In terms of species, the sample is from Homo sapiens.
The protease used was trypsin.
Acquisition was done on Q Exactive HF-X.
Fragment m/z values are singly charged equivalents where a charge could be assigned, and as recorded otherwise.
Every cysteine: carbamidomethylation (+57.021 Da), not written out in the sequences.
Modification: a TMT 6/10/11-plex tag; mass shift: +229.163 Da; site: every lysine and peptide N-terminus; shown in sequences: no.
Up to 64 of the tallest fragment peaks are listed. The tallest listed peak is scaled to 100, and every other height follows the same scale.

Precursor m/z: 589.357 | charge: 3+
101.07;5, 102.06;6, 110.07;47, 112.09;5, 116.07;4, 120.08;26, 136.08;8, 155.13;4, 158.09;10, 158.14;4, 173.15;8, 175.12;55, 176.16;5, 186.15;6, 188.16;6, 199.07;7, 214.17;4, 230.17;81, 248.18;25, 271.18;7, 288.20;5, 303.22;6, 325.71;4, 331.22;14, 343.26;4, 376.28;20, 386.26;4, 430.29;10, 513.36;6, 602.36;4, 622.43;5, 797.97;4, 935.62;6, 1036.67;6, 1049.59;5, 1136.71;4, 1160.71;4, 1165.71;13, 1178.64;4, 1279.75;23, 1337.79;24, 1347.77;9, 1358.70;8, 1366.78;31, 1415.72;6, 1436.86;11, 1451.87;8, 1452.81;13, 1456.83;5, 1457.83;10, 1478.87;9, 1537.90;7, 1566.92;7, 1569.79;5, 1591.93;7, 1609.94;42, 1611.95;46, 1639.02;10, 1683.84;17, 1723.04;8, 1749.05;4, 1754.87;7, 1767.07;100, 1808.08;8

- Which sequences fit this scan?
  1. TVFKTENSILR (99%)

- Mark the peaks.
  * 175.12 = y1
* 288.20 = y2
* 602.36 = y5
* 331.22 = b1
* 430.29 = b2
* 1478.87 = b9
* 158.09 = y1-NH3
* 271.18 = y2-NH3
* 1347.77 = b8-H2O
* 303.22 = a1
* 102.06 = Imm-E
* 112.09 = Imm-R-NH3
* 120.08 = Imm-F
* 230.17 = intact tag

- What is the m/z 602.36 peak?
  At m/z 602.36 the ion is y5, which denotes the last 5 residues (NSILR), charge 1+.